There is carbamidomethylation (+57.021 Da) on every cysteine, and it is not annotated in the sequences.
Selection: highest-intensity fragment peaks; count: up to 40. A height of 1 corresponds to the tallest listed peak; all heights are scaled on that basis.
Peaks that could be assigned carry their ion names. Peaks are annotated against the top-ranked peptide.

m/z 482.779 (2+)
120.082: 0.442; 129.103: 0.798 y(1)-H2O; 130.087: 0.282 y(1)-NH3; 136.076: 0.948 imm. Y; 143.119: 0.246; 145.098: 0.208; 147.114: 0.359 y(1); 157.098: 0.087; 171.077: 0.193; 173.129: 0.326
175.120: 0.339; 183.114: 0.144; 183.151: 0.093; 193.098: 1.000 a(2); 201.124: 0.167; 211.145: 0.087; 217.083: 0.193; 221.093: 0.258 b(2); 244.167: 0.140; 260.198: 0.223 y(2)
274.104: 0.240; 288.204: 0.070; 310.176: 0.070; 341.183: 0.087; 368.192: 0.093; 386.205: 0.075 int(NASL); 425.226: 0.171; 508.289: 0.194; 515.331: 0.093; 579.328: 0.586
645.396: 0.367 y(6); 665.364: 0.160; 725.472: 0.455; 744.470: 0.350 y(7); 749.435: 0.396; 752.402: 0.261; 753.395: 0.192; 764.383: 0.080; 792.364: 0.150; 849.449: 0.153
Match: GYVNASLIK (98%)
Mods: none; Chemical formula: C44H73N11O13; Matched intensity: 43%; Cleavages seen: 4 of 8; Measured neutral mass: 963.543 Da

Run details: organism=Arabidopsis thaliana. Conditions of this sample: strain: Col-0; genotype: wild type; material: seedlings (cotyledons); treatment: none (no lincomycin); time: 6 days after sowing; extract: soluble protein fraction. Protease for the digest: trypsin. The experiment used Q Exactive as its mass spectrometer.